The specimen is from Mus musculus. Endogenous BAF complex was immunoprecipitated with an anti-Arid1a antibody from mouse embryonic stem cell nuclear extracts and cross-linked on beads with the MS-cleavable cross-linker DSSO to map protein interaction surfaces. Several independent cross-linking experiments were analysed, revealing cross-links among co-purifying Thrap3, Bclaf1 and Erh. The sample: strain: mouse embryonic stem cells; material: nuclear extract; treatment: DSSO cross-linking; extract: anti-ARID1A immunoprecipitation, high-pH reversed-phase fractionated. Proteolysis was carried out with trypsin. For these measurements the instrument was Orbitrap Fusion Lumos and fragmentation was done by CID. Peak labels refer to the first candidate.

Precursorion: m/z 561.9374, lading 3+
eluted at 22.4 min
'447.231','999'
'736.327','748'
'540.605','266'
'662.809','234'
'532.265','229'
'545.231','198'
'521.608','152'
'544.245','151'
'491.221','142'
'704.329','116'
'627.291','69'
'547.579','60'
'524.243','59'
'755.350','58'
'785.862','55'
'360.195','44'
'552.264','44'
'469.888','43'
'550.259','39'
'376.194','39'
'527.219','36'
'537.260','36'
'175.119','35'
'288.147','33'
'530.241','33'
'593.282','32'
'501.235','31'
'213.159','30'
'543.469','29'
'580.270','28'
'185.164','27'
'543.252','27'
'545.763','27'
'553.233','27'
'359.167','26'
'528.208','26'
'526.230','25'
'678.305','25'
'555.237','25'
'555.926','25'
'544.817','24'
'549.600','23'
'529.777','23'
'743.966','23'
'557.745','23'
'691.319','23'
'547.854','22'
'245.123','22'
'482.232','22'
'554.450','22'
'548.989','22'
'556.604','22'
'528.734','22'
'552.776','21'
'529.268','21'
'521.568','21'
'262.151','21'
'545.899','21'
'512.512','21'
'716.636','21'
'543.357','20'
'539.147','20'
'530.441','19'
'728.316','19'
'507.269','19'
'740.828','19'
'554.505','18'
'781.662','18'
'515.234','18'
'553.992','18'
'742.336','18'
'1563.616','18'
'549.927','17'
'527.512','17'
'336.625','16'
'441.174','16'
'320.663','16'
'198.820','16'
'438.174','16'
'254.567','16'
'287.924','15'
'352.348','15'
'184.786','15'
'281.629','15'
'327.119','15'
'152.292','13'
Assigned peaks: 175.119 (y1 +R) | 288.147 (y4^2+ +ERD) | 704.329 (y5 +E) | 545.763 (y8^2+ +EEK) | 627.291 (y9^2+ +Y) | 662.809 (y10^2+ +A) | 736.327 (y11^2+ +M[+15.9949]) | 491.221 (y11^3+) | 785.862 (y12^2+ +V) | 524.243 (y12^3+) | 213.159 (b2 +LV) | 360.195 (b3 +M[+15.9949]) | 755.350 (b12^2+) | 482.232 (b8-NH3^2+) | 185.164 (a2) | 540.605 (prec-CH4SO^3+)
Possible peptides:
1. LVM[+15.9949]AYEEKEERDR	near certain
Mods: oxidation on M3; Molecular formula: C70H114N20O26S; Calculated monoisotopic mass: 1682.7934 Da; Error: -1.8 ppm; Explained intensity: 38%; Bond coverage: 8 of 12; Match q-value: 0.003; Source protein: Chromobox protein homolog 7 (Cbx7, Q8VDS3); Residues: 53-65; Protein's organism: Mus musculus